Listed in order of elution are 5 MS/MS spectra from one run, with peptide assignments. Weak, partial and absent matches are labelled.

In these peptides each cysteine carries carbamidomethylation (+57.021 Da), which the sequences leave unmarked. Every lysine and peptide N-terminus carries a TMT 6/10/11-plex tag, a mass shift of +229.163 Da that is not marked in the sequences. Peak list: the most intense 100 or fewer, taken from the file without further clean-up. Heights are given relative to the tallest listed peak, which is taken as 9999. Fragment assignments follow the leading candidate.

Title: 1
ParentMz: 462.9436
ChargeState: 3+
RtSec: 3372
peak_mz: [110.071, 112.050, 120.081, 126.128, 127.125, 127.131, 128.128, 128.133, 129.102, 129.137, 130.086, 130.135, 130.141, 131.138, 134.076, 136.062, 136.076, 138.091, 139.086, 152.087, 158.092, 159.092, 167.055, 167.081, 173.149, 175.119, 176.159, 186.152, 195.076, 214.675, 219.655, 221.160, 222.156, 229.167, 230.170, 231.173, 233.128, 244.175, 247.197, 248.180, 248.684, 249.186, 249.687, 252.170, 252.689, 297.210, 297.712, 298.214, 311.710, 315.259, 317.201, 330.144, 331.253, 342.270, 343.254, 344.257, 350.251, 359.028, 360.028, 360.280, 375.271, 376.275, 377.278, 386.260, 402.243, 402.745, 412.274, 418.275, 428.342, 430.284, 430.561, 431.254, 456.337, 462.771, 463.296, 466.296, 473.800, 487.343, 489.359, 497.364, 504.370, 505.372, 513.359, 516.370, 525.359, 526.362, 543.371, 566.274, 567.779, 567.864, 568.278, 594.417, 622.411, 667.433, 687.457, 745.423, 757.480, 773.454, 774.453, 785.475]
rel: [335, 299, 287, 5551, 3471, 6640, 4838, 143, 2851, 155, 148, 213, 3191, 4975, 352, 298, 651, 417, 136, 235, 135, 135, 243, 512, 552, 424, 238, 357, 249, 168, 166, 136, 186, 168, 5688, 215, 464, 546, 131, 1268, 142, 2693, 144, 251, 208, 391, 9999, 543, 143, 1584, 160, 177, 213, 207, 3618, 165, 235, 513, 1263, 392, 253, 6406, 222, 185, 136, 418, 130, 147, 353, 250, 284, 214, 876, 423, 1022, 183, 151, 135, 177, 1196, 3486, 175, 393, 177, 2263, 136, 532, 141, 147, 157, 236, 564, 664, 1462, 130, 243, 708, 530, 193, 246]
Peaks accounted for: 376.28 -> y1, 489.36 -> y2, 343.25 -> b1, 456.34 -> b2, 473.80 -> y6-H3PO4++, 525.36 -> b3-H3PO4, 315.26 -> a1, 428.34 -> a2, 430.28 -> prec-H3PO4+++, 120.08 -> immonium F, 230.17 -> whole tag, 126.13 -> reporter ion, 127.13 -> reporter ion, 127.13 -> reporter ion, 128.13 -> reporter ion, 128.13 -> reporter ion, 129.14 -> reporter ion, 130.14 -> reporter ion, 130.14 -> reporter ion, 131.14 -> reporter ion, 231.17 -> whole tag isotope, 344.26 -> b1 isotope, 377.28 -> y1 isotope, 526.36 -> b3-H3PO4 isotope
Call: LLS[+79.9663]QFLK
Probability: 65%

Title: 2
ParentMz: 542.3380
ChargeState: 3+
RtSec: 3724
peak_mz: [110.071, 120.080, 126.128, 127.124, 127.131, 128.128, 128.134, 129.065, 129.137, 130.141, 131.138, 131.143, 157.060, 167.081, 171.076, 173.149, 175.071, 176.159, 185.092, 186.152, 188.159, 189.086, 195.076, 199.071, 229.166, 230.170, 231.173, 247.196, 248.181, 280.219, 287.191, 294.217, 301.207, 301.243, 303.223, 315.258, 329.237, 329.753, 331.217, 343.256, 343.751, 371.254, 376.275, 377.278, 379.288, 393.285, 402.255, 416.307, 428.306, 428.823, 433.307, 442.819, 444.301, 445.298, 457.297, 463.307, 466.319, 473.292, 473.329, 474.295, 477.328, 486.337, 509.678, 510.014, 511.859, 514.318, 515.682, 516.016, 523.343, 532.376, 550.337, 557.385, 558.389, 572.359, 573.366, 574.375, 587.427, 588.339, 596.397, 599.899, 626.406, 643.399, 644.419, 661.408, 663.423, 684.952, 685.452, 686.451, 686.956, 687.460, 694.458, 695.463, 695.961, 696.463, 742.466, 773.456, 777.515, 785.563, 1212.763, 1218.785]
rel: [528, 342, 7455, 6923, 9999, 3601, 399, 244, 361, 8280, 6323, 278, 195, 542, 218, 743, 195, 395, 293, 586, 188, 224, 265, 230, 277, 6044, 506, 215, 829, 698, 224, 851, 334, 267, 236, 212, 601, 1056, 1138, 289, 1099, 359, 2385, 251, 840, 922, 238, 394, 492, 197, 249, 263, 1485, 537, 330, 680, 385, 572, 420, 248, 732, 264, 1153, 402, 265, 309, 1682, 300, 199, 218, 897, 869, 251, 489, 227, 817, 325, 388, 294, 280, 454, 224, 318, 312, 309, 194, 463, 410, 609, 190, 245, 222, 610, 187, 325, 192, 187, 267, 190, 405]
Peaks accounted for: 376.28 -> y1, 574.38 -> y3, 587.43 -> b1, 294.22 -> b1++, 343.75 -> b2++, 785.56 -> b3, 393.29 -> b3++, 442.82 -> b4++, 643.40 -> y4-H3PO4, 742.47 -> y5-H3PO4, 509.68 -> prec-H3PO4+++, 230.17 -> whole tag, 126.13 -> reporter ion, 127.12 -> reporter ion, 127.13 -> reporter ion, 128.13 -> reporter ion, 128.13 -> reporter ion, 129.14 -> reporter ion, 130.14 -> reporter ion, 131.14 -> reporter ion, 131.14 -> reporter ion, 231.17 -> whole tag isotope, 377.28 -> y1 isotope, 510.01 -> prec-H3PO4+++ isotope
Call: KVVVS[+79.9663]PTK
Probability: 99%
Backbone bonds with an ion: 6 of 7 | Organism: Homo sapiens

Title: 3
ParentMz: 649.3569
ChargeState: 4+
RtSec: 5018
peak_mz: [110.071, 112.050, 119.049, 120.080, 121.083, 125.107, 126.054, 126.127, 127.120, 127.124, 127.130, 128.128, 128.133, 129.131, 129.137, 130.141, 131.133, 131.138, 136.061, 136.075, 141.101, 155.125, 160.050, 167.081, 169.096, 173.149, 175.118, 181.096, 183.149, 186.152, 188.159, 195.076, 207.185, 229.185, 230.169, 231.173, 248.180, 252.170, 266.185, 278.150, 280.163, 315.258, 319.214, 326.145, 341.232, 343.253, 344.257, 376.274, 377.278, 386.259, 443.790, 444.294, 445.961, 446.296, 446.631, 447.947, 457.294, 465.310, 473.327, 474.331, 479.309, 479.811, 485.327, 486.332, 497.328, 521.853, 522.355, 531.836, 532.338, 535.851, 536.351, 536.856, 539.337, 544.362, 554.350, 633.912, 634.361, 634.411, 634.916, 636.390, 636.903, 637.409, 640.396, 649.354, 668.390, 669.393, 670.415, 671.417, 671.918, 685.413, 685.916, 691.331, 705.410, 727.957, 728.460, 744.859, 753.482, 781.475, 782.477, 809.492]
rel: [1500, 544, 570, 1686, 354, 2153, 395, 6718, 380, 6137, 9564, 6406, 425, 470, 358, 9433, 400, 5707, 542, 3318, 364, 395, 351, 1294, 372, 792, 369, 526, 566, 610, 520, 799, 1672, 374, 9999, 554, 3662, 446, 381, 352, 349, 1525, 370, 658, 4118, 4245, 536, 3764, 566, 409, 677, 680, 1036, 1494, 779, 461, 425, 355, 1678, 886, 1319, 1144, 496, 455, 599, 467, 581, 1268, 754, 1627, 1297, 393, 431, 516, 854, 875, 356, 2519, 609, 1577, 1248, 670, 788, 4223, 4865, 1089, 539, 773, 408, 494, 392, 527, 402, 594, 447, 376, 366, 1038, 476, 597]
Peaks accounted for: 376.27 -> y1, 539.34 -> y2, 636.39 -> y3, 343.25 -> b1, 497.33 -> b3, 554.35 -> b4, 668.39 -> b5, 781.48 -> b6, 705.41 -> y4-H3PO4, 531.84 -> y5-H3PO4++, 636.90 -> y7-H3PO4++, 315.26 -> a1, 640.40 -> a5, 753.48 -> a6, 649.35 -> prec++++, 326.15 -> internal-PGGN, 136.08 -> immonium Y, 230.17 -> whole tag, 126.13 -> reporter ion, 127.12 -> reporter ion, 127.12 -> reporter ion, 127.13 -> reporter ion, 128.13 -> reporter ion, 128.13 -> reporter ion, 129.13 -> reporter ion, 129.14 -> reporter ion, 130.14 -> reporter ion, 131.13 -> reporter ion, 131.14 -> reporter ion, 231.17 -> whole tag isotope, 344.26 -> b1 isotope, 377.28 -> y1 isotope, 532.34 -> y5-H3PO4++ isotope, 637.41 -> y7-H3PO4++ isotope, 669.39 -> b5 isotope, 782.48 -> b6 isotope
Call: IPGGNIY[+79.9663]ISPLKS[+79.9663]PYK
Probability: 70%
Not ruled out: IPGGNIYIS[+79.9663]PLKS[+79.9663]PYK - 30%
Localization is not certain.
Organism: Homo sapiens

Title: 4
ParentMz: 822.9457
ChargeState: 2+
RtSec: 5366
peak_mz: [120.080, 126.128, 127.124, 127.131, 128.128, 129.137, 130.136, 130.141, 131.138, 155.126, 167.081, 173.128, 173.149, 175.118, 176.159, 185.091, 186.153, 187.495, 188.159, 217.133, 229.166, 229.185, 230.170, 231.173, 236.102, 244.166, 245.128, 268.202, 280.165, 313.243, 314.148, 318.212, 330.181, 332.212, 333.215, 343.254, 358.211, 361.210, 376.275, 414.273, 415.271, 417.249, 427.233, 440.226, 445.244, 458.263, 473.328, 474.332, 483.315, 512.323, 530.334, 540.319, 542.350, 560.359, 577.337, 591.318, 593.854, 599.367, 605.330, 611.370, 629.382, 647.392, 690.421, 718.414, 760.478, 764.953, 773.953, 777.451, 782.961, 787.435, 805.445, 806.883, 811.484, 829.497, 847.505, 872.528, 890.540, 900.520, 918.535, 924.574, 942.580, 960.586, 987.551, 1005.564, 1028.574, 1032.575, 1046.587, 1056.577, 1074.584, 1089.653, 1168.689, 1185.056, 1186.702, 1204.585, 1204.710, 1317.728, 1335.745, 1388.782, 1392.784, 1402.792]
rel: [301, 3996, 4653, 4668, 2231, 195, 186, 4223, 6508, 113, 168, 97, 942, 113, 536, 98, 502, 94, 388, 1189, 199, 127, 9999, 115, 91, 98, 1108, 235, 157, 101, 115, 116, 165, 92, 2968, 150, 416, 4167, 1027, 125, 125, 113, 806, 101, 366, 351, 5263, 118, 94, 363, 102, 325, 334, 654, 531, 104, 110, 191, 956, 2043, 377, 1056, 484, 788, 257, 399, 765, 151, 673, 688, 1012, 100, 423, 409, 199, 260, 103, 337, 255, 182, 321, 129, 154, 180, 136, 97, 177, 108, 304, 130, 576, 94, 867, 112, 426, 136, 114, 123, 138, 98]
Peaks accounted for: 376.28 -> y1, 473.33 -> y2, 560.36 -> y3, 647.39 -> y4, 760.48 -> y5, 361.21 -> b1, 458.26 -> b2, 605.33 -> b3, 718.41 -> b4, 542.35 -> y3-H2O, 629.38 -> y4-H2O, 829.50 -> y6-H3PO4, 942.58 -> y7-H3PO4, 1089.65 -> y8-H3PO4, 1186.70 -> y9-H3PO4, 593.85 -> y9-H3PO4++, 787.44 -> b5-H3PO4, 900.52 -> b6-H3PO4, 987.55 -> b7-H3PO4, 1074.58 -> b8-H3PO4, 333.22 -> a1, 577.34 -> a3, 690.42 -> a4, 773.95 -> prec-H3PO4++, 167.08 -> internal-SP-H2O, 185.09 -> internal-SP, 217.13 -> internal-PF-CO, 245.13 -> internal-PF, 358.21 -> internal-PFL, 120.08 -> immonium F, 230.17 -> whole tag, 126.13 -> reporter ion, 127.12 -> reporter ion, 127.13 -> reporter ion, 128.13 -> reporter ion, 129.14 -> reporter ion, 130.14 -> reporter ion, 130.14 -> reporter ion, 131.14 -> reporter ion, 231.17 -> whole tag isotope, 474.33 -> y2 isotope
Call: MPFLS[+79.9663]ISSPK
Probability: 70%
Not ruled out: MPFLSISS[+79.9663]PK - 15%; MPFLSIS[+79.9663]SPK - 15%
Localization is not certain.
Organism: Homo sapiens

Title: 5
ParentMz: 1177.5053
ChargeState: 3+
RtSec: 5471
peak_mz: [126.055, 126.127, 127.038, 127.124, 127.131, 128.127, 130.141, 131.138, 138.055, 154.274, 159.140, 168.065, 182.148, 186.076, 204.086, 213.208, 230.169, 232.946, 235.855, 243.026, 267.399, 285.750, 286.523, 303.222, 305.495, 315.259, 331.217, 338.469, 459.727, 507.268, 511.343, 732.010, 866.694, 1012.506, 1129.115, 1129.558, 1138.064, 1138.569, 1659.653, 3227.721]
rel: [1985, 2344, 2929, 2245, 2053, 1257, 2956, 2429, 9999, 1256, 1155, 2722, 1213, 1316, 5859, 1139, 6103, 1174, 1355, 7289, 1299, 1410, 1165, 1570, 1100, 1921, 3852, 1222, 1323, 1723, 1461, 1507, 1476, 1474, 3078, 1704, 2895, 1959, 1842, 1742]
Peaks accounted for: none
Call: none found

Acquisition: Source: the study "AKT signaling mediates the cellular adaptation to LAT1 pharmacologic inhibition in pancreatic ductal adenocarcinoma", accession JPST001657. Species of origin: Homo sapiens. The proteins had been digested by trypsin. Spectrometer: Q Exactive.